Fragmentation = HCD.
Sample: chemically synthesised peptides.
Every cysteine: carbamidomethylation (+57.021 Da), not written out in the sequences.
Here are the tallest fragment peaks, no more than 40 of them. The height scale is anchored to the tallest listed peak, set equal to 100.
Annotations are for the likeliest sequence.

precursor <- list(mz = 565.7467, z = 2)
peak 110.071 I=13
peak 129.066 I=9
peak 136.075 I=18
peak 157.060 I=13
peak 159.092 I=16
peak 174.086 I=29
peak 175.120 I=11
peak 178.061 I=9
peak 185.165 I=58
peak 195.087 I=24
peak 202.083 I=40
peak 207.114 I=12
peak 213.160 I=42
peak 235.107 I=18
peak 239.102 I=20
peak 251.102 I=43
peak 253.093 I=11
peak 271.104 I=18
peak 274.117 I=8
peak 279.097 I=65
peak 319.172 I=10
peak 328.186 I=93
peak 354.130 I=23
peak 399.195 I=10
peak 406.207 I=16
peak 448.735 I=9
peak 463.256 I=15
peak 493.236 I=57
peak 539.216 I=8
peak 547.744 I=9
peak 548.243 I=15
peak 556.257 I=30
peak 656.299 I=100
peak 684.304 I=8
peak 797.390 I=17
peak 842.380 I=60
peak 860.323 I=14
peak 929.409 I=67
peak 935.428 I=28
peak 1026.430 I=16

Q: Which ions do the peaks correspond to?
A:
656.30  y6
929.41  y8
842.38  y7
493.24  y5
251.10  internal YS
202.08  b2
174.09  a2
271.10  b3-18
136.08  imm Y
159.09  imm W
406.21  y4
175.12  y1
319.17  y3
274.12  internal SW

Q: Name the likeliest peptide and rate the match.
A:
  NSSWYSSGSR: 0.99

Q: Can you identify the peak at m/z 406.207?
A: It is y4 at m/z 406.207: the last 4 residues (SGSR), charge 1+.

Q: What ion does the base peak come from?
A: At m/z 656.299: y6, corresponding to the last 6 residues (YSSGSR), charge 1+.

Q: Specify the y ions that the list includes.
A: y1, y3, y4, y5, y6, y7 and y8.

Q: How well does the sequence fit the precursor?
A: The computed m/z is 565.7467; the error is therefore 0.0 ppm.